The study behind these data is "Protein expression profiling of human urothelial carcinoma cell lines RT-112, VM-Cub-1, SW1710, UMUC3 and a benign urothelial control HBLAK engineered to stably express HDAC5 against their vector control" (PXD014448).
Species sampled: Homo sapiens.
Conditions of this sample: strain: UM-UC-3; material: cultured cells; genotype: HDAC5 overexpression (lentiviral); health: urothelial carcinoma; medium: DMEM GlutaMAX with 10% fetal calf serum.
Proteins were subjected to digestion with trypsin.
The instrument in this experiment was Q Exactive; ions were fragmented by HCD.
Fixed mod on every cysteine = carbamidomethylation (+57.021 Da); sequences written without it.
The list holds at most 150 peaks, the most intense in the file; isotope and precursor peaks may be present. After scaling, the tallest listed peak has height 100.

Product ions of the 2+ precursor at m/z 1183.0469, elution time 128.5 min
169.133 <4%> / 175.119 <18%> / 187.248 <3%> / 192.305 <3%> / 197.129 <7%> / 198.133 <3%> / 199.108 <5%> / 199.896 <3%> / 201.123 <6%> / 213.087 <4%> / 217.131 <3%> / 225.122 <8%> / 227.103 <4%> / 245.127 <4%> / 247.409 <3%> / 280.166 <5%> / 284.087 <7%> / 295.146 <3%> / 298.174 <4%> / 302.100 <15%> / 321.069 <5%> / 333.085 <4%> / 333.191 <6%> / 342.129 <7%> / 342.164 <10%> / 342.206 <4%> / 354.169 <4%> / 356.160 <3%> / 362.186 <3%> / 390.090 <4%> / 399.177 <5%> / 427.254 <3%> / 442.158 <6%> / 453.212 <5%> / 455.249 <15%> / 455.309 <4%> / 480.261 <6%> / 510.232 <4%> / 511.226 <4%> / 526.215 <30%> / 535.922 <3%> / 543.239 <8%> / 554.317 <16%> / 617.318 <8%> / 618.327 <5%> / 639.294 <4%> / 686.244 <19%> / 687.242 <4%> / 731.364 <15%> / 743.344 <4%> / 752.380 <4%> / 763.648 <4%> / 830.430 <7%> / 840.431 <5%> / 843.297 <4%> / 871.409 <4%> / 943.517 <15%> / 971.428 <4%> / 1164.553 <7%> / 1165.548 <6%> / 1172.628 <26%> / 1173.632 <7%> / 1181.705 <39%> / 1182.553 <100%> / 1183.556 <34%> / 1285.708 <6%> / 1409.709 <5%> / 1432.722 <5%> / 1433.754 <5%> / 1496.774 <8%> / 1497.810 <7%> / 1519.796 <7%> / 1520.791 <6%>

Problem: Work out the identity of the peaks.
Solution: 197.129 -> a(2); 225.122 -> b(2); 284.087 -> internal-EGD-H2O; 302.100 -> internal-EGD; 333.085 -> internal-GDC; 333.191 -> y(2); 354.169 -> b(3); 399.177 -> internal-NHF; 480.261 -> y(3); 526.215 -> b(5); 617.318 -> y(4); 618.327 -> y(4) iso1; 686.244 -> b(6); 687.242 -> b(6) iso1; 731.364 -> y(5); 830.430 -> y(6); 840.431 -> y(13)²⁺; 943.517 -> y(7); 1172.628 -> y(9); 1173.632 -> y(9) iso1; 1285.708 -> y(10); 1519.796 -> y(12); 1520.791 -> y(12) iso1

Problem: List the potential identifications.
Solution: [Gln->pyro-Glu]-QLEGDCCSFITQLVNHFWK [99%]

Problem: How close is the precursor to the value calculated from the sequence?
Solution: Referenced to the computed m/z of 1183.0406, the error is +5.3 ppm.

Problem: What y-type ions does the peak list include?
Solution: y2, y3, y4, y5, y6, y7, y9, y10, y12 and y13.